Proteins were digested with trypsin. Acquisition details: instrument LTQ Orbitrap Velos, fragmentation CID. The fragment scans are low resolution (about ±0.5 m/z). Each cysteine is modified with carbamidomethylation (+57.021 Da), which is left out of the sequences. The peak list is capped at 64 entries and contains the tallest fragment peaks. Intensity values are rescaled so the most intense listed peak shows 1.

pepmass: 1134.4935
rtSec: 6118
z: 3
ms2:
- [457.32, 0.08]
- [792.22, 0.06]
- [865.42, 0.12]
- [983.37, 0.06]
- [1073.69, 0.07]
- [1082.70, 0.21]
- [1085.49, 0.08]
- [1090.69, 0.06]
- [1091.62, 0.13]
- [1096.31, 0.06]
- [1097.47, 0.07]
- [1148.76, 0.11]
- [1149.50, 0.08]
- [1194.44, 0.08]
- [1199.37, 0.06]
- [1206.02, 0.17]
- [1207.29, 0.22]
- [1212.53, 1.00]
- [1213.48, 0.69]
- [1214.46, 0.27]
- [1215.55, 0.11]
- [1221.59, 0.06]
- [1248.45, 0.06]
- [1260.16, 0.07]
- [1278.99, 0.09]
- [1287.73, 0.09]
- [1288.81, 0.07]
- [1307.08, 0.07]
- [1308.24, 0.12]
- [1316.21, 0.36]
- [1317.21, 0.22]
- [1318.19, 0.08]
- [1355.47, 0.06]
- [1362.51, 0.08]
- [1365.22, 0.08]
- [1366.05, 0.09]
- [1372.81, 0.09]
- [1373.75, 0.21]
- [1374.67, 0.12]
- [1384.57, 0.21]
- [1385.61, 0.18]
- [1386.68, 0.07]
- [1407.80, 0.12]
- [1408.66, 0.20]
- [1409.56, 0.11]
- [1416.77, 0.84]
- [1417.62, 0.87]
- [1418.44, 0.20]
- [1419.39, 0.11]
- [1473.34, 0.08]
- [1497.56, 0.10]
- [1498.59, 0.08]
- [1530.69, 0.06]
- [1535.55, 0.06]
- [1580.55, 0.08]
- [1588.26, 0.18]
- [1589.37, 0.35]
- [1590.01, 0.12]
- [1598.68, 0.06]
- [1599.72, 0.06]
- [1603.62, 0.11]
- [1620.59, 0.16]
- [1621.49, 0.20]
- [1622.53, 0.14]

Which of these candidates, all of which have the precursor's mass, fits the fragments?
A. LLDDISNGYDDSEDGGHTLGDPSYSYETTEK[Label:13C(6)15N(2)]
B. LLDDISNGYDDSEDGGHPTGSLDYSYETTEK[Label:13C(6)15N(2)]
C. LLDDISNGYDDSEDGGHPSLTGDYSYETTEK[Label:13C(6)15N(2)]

A = LLDDISNGYDDSEDGGHTLGDPSYSYETTEK[Label:13C(6)15N(2)]. Matched b and y ions: 19 for A, 17 for B and 16 for C.

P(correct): 99%
Assigned peaks: 1212.53 y10, 1416.77 y26++, 1213.48 y10 isotope, 1316.21 y24++, 1384.57 y12, 1588.26 y29++, 1385.61 y12 isotope, 1206.02 y22++, 865.42 y7, 1148.76 y21++, 1497.56 y13, 1287.73 y23++, 1498.59 y13 isotope, 1473.34 y27++, 1580.55 y14-H2O, 1194.44 y10-H2O, 457.32 b4, 1260.16 b24-H2O++, 1097.47 y9-H2O, 1307.08 y24-H2O++, 1599.72 y14 isotope, 1535.55 b14-NH3, 983.37 y18++, 1598.68 y14, 1530.69 y28++, 1221.59 b11